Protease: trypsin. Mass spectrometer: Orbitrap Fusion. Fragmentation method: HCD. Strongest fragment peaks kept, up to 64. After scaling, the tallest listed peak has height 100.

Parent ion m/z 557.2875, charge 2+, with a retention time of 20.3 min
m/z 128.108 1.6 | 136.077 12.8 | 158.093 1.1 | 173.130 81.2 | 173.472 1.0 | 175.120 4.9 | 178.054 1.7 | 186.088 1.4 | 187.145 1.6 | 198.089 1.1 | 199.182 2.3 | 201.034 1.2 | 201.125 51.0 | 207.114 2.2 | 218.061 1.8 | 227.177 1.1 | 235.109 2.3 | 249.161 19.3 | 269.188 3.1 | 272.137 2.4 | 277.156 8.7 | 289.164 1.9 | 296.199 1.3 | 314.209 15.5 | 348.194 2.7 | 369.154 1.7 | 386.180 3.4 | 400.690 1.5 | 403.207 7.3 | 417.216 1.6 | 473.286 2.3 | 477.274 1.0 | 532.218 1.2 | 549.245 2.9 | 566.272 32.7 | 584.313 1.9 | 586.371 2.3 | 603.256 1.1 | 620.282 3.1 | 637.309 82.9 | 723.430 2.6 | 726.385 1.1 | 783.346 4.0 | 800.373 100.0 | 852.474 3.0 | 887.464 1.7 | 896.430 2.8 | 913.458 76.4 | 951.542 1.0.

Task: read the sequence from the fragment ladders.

Charge 2+ and m/z 557.2875 put the neutral mass of the precursor at 1112.560 Da.

y-ion series, C-terminus onward, starting at 19.018 (water plus a proton):
y1 175.120: +156.102 = R
y2 289.164: +114.044 = N
y3 403.207: +114.043 = N
y4 566.272: +163.065 = Y
y5 637.309: +71.037 = A
y6 800.373: +163.064 = Y
y7 913.458: +113.085 = L/I
Subtract the last y ion from the whole peptide (MH+): 200.11 = tentatively L/I + S, or T + V, order unknown

b ions, from the N-terminus, starting at a proton (1.007):
b2 201.125: +200.118 = tentatively L/I + S, or T + V, order unknown
b3 314.209: +113.084 = L/I
b4 477.274: +163.065 = Y

That gives [200.118 Da]LYAYNNR; these steps do not settle the rest. Read L as L or I.

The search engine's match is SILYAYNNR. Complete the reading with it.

200.118 = SI (calculated 200.116)
Peptide mass: 1112.561 Da (calculated).

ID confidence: 99%
Fragment ions:
136.077  immonium Y
158.093  y1-NH3
173.130  a2
175.120  y1
199.182  internal-IL-CO
201.125  b2
207.114  internal-YA-CO
227.177  internal-IL
235.109  internal-YA
249.161  internal-LY-CO
272.137  y2-NH3
277.156  internal-LY
289.164  y2
296.199  b3-H2O
314.209  b3
348.194  internal-LYA
386.180  y3-NH3
400.690  y6++
403.207  y3
477.274  b4
549.245  y4-NH3
566.272  y4
620.282  y5-NH3
637.309  y5
783.346  y6-NH3
800.373  y6
896.430  y7-NH3
913.458  y7